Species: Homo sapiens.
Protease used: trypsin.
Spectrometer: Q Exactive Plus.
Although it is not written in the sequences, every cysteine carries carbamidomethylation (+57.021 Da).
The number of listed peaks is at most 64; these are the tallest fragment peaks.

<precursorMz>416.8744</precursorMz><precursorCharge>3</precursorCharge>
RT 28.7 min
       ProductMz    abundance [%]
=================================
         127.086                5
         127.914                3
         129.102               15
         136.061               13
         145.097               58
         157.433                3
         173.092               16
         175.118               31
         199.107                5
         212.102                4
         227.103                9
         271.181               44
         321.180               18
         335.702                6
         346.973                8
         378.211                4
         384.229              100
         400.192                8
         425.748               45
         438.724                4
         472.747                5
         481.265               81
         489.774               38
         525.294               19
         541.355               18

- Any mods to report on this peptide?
  Yes, the following: phosphorylation on T4.

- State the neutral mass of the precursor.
  1247.601 Da [(m/z − 1.00728) × 3].

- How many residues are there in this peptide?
  Peptide length = 10 residues.

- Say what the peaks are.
  384.23 y6^2, 145.10 a2, 425.75 y7-H3PO4^2, 271.18 y4^2, 489.77 y8-H3PO4^2, 175.12 y1, 525.29 y9-H3PO4^2, 541.36 y4, 173.09 b2, 227.10 int(PE), 335.70 y5^2, 199.11 int(PE-CO)

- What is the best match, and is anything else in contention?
  - TAQT[Phospho]PEPLRR (prob. 0.99)

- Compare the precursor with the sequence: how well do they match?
  Compared with the calculated m/z (416.8747), the error amounts to -0.8 ppm.